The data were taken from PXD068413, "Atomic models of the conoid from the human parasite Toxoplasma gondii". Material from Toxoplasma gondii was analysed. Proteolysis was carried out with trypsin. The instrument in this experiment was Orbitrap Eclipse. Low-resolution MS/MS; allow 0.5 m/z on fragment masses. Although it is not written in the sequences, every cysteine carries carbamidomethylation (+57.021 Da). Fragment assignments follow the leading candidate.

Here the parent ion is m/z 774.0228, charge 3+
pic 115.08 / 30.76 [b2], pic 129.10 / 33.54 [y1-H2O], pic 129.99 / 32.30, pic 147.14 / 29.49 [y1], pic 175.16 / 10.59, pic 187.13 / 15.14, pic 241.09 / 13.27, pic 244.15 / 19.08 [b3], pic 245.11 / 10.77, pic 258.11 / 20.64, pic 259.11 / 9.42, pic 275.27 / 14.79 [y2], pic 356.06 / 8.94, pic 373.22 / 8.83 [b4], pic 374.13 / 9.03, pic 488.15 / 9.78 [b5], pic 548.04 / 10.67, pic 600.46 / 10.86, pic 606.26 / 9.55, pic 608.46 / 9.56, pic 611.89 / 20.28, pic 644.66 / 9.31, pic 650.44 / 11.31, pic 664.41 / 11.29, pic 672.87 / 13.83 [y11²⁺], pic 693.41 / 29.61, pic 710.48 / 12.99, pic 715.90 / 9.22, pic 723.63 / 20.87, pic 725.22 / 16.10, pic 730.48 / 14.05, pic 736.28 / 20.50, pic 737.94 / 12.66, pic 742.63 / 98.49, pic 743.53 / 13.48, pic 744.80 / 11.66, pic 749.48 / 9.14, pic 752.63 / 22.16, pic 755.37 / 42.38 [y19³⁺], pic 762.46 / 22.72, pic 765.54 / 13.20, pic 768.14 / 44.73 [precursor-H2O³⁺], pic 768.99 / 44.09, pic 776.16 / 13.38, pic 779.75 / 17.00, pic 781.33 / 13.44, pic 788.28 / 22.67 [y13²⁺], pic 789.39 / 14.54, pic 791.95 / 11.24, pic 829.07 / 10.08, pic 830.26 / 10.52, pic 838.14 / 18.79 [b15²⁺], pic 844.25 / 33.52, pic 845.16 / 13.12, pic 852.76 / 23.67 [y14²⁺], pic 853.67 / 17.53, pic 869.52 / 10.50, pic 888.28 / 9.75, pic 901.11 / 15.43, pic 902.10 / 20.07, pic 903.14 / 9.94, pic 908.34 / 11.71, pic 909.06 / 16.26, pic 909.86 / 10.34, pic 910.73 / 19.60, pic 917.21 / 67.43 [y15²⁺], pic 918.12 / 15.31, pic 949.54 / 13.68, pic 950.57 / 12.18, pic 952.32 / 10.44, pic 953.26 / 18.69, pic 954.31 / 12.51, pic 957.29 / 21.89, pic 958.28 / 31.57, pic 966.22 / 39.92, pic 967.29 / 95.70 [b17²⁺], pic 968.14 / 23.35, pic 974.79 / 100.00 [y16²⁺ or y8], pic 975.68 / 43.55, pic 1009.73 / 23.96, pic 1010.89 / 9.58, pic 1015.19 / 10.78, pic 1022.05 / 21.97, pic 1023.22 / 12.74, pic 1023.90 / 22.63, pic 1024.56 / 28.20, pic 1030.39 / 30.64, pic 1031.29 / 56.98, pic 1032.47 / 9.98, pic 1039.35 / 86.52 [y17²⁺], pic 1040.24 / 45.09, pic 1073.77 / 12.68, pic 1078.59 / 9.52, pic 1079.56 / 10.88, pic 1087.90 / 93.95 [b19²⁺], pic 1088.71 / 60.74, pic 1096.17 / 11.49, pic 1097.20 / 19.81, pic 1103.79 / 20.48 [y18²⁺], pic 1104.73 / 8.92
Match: GGEEDEETETLRRGDEEIQK, 99%
PTMs: none; Formula: C92H150N28O42; Error: +0.1 ppm; Bonds covered: 12 of 19; Species: Toxoplasma gondii